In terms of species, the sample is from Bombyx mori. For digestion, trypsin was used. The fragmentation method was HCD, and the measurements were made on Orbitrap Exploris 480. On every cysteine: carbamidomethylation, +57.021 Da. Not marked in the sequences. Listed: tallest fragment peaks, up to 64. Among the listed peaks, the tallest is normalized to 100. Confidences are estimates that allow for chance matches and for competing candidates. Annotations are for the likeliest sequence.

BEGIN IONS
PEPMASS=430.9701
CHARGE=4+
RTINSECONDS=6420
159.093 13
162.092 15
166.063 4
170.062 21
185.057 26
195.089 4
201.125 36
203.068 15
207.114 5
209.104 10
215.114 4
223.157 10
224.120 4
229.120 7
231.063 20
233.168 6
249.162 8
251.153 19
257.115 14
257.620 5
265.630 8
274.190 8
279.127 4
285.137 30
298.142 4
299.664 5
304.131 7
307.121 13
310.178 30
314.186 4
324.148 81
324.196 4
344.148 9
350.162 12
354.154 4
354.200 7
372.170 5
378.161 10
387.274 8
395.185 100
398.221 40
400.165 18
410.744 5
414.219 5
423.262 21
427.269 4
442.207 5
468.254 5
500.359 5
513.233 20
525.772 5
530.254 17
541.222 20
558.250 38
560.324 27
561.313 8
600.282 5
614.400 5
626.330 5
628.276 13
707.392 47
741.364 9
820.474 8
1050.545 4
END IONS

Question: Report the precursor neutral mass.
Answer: 1719.851 Da, found by subtracting 1.00728 from the m/z and multiplying the difference by 4.

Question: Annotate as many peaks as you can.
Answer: 310.178 [y2 +YK] | 423.262 [y3 +L] | 560.324 [y4 +H] | 707.392 [y5 +F] | 354.200 [y5++] | 820.474 [y6 +I] | 410.744 [y6++] | 468.254 [y7++ +D] | 1050.545 [y8 +D] | 525.772 [y8++] | 324.148 [b2 +WH] | 395.185 [b3 +A] | 558.250 [b4 +Y] | 530.254 [a4] | 201.125 [int. ID-CO] | 203.068 [int. DD-CO] | 209.104 [int. HA] | 223.157 [int. HL-CO] | 229.120 [int. ID] | 231.063 [int. DD] | 251.153 [int. HL] | 285.137 [int. FH] | 344.148 [int. IDD] | 372.170 [int. HAY] | 398.221 [int. IFH] | 414.219 [int. HLY] | 159.093 [imm W]

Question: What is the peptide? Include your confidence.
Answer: WHAYIDDIFHLYK, 99%

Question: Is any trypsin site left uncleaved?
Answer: Missed cleavages: none.

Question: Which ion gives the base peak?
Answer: The m/z 395.185 peak is b3, meaning the first 3 residues (WHA), charge 1+.